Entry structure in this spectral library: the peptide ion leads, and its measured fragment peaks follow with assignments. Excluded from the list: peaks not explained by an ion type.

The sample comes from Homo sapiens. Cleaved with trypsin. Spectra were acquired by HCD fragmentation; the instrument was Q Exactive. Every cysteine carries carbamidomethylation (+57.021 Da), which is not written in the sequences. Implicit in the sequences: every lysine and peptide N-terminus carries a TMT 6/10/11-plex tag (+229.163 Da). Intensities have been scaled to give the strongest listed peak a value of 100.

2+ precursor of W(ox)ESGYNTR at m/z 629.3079
136.076 32 immonium Y
158.093 7 y_1-NH3
175.119 38 y_1
230.170 100 cleaved tag
259.140 7 y_2-NH3
276.167 6 y_2
373.183 16 y_3-NH3
404.249 5 a_1
432.244 29 b_1
533.292 5 a_2
561.287 25 b_2
610.295 5 y_5
648.320 12 b_3
697.328 25 y_6
705.342 45 b_4
826.369 25 y_7
840.409 14 a_5
868.404 25 b_5
954.452 6 a_6
982.448 21 b_6
Conf.: very likely, 90%

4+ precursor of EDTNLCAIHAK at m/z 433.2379
133.043 6 immonium C(cam)
181.108 4 internal-HA-CO
200.140 3 internal-NL-CO
204.080 13 internal-CA-CO
209.103 11 internal-HA
223.155 1 internal-IH-CO
228.134 4 internal-NL
230.170 51 cleaved tag
232.075 16 internal-CA
251.150 8 internal-IH
274.122 5 internal-LC
292.689 82 y_3^2
322.187 11 internal-AIH
331.217 10 a_1
345.158 12 internal-LCA
349.230 7 y_4^2
359.212 33 b_1
359.248 2 y_1-NH3
376.240 5 y_5-NH3^2
376.275 53 y_1
384.750 11 y_5^2
388.164 1 internal-NLC
447.312 100 y_2
456.228 4 b_2-H2O
456.253 4 y_6-NH3^2
464.766 15 y_6^2
474.239 78 b_2
482.218 2 internal-CAIH
521.307 3 y_7^2
547.291 7 a_3
557.277 16 b_3-H2O
566.359 1 y_3-H2O
575.287 27 b_3
584.371 37 y_3
661.335 10 a_4
671.319 4 b_4-H2O
672.304 1 b_4-NH3
689.330 27 b_4
697.455 5 y_4
768.495 4 y_5
802.414 5 b_5
Conf.: near certain, 99%

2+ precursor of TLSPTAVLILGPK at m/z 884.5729
185.092 2 internal-SP
230.170 100 cleaved tag
252.133 5 internal-PTA-H2O
270.145 8 internal-PTA
303.223 15 a_1
331.218 54 b_1
357.176 3 internal-SPTA
369.213 10 internal-PTAV
376.276 28 y_1
416.306 11 a_2
426.292 9 b_2-H2O
444.302 47 b_2
473.329 65 y_2
482.299 10 internal-PTAVL
503.339 17 a_3
513.323 10 b_3-H2O
530.350 86 y_3
531.330 54 b_3
595.384 3 internal-PTAVLI
643.434 43 y_4
701.443 3 a_5
729.435 14 b_5
756.516 12 y_5
772.476 10 a_6
800.473 35 b_6
869.605 14 y_6
871.543 7 a_7
899.541 40 b_7
968.671 3 y_7
1012.624 39 b_8
1125.710 22 b_9
1237.805 8 y_10
1238.802 16 b_10
1295.811 3 b_11
1324.838 6 y_11
1325.837 6 y_11 iso1
Conf.: near certain, 99%

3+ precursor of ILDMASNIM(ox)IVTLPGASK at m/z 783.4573
226.118 4 internal-PGA
230.170 100 cleaved tag
315.260 11 a_1
343.255 20 b_1
344.714 3 y_5^2
376.276 70 y_1
431.193 5 internal-LDMA
456.339 9 b_2
463.307 25 y_2
534.345 11 y_3
571.366 28 b_3
591.368 19 y_4
688.420 96 y_5
702.407 13 b_4
773.448 15 b_5
801.502 12 y_6
842.468 4 b_6-H2O
860.475 11 b_6
902.556 28 y_7
946.522 4 a_7
956.507 8 b_7-H2O
974.520 27 b_7
1001.616 3 y_8
1087.600 5 b_8
1088.603 5 b_8 iso1
Conf.: very likely, 90%